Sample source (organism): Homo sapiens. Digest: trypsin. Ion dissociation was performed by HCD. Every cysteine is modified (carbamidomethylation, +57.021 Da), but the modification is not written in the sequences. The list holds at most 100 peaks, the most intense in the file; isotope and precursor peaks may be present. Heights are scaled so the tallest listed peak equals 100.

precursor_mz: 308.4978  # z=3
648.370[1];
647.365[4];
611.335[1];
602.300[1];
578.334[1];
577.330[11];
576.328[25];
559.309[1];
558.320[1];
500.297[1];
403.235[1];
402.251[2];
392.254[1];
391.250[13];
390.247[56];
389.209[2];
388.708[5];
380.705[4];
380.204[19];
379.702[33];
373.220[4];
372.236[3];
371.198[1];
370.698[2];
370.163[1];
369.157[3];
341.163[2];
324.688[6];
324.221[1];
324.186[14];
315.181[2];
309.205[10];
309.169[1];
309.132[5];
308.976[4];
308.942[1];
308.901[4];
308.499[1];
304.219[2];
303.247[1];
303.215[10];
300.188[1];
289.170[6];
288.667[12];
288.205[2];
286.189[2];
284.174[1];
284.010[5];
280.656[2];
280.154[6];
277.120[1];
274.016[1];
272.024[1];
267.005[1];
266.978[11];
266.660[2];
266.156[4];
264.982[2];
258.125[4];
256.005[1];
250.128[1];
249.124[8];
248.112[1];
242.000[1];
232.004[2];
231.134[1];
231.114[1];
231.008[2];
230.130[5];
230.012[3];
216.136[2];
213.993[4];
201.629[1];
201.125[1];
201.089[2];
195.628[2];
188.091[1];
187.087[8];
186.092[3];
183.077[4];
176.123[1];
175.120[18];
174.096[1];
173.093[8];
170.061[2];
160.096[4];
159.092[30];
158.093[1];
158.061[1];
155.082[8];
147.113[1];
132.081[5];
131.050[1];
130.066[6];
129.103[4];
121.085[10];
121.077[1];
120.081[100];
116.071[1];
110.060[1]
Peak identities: 175.120 y(1), 303.215 y(2), 390.247 y(3), 195.628 y(3)^2, 576.328 y(4), 288.667 y(4)^2, 647.365 y(5), 324.186 y(5)^2, 388.708 y(6)^2, 277.120 b(2), 158.093 y(1)-NH3, 286.189 y(2)-NH3, 372.236 y(3)-H2O, 373.220 y(3)-NH3, 558.320 y(4)-H2O, 280.154 y(4)-NH3^2, 315.181 y(5)-H2O^2, 379.702 y(6)-H2O^2, 249.124 a(2), 308.499 precursor^3, 173.093 EA-CO internal, 183.077 EA-H2O internal, 201.089 EA internal, 216.136 SK internal, 230.130 AW-CO internal, 258.125 AW internal, 120.081 immonium F, 159.092 immonium W, 121.085 immonium F isotope, 160.096 immonium W isotope, 174.096 EA-CO internal isotope, 176.123 y(1) isotope, 231.134 AW-CO internal isotope, 250.128 a(2) isotope, 280.656 y(4)-NH3^2 isotope, 289.170 y(4)^2 isotope, 304.219 y(2) isotope, 324.688 y(5)^2 isotope, 380.204 y(6)-H2O^2 isotope, 380.705 y(6)-H2O^2 2nd isotope, 389.209 y(6)^2 isotope, 391.250 y(3) isotope, 392.254 y(3) 2nd isotope, 577.330 y(4) isotope, 578.334 y(4) 2nd isotope, 648.370 y(5) isotope
Candidate: FEAWSKR (high)
Modified residues: none; Calculated monoisotopic mass: 922.4661 Da; Precursor mass error: +5.9 ppm; Bonds covered: 6 of 6; Order taken from the database: none